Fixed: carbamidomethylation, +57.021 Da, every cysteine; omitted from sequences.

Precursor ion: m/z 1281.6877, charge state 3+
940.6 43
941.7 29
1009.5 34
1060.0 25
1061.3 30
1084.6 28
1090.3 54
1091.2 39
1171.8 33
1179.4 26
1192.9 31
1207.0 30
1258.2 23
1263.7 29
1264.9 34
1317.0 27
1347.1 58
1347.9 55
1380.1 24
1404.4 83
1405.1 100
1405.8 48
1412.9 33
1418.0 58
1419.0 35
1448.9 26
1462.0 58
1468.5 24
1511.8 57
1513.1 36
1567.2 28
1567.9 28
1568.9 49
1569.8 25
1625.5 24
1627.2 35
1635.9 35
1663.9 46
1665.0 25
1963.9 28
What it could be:
1) LGFAIAHALDN[Deamidated]SAPAVDGIEPELQSKIDVIVQALAGAK (about even)
2) LGFAIAHALDNSAPAVDGIEPELQ[Deamidated]SKIDVIVQALAGAK (less likely)
Positional isomers that this scan does not fully resolve.
Fragment assignments for the leading candidate: 1084.6 (y11+) | 1412.9 (y14+) | 940.6 (y18++) | 1090.3 (y21++) | 1317.0 (y26++) | 1418.0 (y28++) | 1567.2 (y31++) | 1635.9 (y32++) | 1009.5 (b10+) | 1963.9 (b20+) | 1380.1 (b27++) | 1207.0 (b24-H2O++)

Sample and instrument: The digest was prepared with trypsin. Setup: LTQ Orbitrap Elite, CID. Fragments were measured at unit resolution, so match them within 0.5 m/z.